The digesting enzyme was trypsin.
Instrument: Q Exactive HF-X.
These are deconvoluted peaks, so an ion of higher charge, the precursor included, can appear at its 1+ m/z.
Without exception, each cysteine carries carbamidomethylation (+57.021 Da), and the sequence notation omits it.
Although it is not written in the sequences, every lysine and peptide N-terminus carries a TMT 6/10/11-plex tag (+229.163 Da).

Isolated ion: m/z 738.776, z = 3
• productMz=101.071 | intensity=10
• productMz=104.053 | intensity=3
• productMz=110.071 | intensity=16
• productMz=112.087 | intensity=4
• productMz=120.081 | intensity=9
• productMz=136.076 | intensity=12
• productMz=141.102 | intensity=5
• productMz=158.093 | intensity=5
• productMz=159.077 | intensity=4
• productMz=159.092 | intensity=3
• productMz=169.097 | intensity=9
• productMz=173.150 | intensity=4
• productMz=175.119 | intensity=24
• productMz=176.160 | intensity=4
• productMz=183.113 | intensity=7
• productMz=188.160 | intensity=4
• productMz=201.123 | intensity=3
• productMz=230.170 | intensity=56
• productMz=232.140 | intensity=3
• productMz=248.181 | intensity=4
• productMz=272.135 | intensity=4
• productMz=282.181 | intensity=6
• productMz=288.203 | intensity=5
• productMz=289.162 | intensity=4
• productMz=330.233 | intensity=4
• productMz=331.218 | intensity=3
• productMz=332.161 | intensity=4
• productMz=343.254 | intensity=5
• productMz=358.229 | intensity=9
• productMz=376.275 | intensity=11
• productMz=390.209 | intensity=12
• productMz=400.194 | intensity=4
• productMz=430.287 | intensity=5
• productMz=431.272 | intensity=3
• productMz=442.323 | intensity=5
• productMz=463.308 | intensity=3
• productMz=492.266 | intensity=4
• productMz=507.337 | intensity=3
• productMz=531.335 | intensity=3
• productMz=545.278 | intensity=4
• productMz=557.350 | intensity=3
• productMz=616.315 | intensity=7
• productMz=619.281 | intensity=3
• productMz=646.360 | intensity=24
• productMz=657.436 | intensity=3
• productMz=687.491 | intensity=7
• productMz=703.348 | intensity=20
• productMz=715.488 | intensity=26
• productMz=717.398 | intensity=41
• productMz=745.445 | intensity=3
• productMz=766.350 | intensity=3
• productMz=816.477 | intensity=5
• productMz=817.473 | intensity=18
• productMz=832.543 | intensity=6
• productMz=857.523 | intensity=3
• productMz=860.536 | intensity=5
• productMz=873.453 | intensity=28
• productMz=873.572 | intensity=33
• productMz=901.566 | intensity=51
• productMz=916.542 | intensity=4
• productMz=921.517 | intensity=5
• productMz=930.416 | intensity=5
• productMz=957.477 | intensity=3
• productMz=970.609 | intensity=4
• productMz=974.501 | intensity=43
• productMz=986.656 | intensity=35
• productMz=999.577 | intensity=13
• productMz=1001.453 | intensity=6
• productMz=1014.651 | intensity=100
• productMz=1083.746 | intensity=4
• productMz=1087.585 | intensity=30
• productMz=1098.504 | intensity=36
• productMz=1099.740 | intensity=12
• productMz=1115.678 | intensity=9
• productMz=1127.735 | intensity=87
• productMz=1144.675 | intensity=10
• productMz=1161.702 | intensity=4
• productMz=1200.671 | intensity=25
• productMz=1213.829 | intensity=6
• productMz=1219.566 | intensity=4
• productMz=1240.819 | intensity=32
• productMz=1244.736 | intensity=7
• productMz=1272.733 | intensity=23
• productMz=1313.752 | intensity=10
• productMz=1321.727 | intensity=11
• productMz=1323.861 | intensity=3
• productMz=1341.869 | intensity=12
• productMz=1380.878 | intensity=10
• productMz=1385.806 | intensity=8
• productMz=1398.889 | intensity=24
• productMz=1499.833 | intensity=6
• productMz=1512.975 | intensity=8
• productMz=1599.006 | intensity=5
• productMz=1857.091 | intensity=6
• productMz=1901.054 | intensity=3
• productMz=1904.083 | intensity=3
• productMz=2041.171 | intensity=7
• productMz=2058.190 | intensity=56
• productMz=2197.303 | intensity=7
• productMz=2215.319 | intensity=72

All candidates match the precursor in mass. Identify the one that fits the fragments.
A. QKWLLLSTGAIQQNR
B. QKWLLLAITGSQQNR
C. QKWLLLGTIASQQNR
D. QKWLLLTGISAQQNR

Selected: D, QKWLLLTGISAQQNR. The b and y ions that match come to 15 for A, 15 for B, 17 for C and 21 for D.

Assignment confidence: very high, 99%
Ions assigned:
1014.65  b4
1127.74  b5
230.17  intact tag
901.57  b3
974.50  y9
986.66  a4
873.57  a3
1240.82  b6
1087.59  y10
873.45  y8
715.49  b2
1200.67  y11
175.12  y1
1398.89  b8
703.35  y6
1341.87  b7
1099.74  a5
101.07  immonium Q
1380.88  b8-H2O
1313.75  y12
358.23  b1
687.49  a2
183.11  internal IS-H2O
616.32  y5
1499.83  y13
1857.09  y14
158.09  y1-NH3
1599.01  b10
400.19  y3-NH3
545.28  y4
112.09  immonium R-NH3
159.08  internal TG
330.23  a1
272.14  y2-NH3
289.16  y2
201.12  internal IS
1323.86  b7-H2O
957.48  y9-NH3
159.09  immonium W